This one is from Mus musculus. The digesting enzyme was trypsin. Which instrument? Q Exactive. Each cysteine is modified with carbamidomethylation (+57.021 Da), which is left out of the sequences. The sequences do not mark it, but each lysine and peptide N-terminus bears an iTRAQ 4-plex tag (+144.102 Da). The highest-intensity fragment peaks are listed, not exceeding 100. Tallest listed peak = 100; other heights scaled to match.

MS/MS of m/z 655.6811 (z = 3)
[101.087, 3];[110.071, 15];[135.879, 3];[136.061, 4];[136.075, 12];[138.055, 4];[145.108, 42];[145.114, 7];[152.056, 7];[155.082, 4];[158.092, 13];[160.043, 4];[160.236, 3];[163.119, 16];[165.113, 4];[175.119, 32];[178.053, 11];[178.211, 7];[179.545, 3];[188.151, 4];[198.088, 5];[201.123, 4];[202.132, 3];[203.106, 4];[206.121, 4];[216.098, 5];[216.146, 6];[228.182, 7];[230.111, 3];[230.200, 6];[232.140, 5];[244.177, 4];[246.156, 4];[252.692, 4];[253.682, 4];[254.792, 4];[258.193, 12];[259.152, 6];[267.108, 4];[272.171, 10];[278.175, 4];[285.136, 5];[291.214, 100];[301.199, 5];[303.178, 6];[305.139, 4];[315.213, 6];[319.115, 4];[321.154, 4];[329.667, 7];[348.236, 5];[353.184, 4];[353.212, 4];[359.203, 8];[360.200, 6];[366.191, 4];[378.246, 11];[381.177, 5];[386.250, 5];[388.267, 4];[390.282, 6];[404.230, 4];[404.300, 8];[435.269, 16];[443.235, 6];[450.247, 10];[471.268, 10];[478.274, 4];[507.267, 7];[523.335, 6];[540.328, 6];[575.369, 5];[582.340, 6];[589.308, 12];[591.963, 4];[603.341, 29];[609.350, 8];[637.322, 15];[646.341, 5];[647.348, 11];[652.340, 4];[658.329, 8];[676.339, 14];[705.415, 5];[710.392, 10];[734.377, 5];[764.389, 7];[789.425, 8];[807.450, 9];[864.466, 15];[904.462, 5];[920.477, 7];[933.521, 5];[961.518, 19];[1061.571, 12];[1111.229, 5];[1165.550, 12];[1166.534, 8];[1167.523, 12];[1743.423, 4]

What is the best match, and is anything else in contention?
SQTQSLNTPGPTLSHPR
Match confidence: confident, 98%

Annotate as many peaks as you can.
cleaved tag = 145.108; y1 = 175.119; y9 = 961.518; imm(H) = 110.071; y8 = 864.466; b5 = 676.339; y1-NH3 = 158.092; b4 = 589.308; y6 = 710.392; y2 = 272.171; y7 = 807.450; b5-H2O = 658.329; y5 = 609.350; b6 = 789.425; b3-H2O = 443.235; b2 = 360.200; b1 = 232.140; y7 2+ = 404.230; int TPGP = 353.184

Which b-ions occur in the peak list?
b1, b2, b4, b5 and b6.

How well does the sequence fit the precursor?
m/z (calc) = 655.6805; error = +0.9 ppm.

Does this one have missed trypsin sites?
The peptide contains none.

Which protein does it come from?
Vinexin (Sorbs3, Q9R1Z8), residues 641 to 657.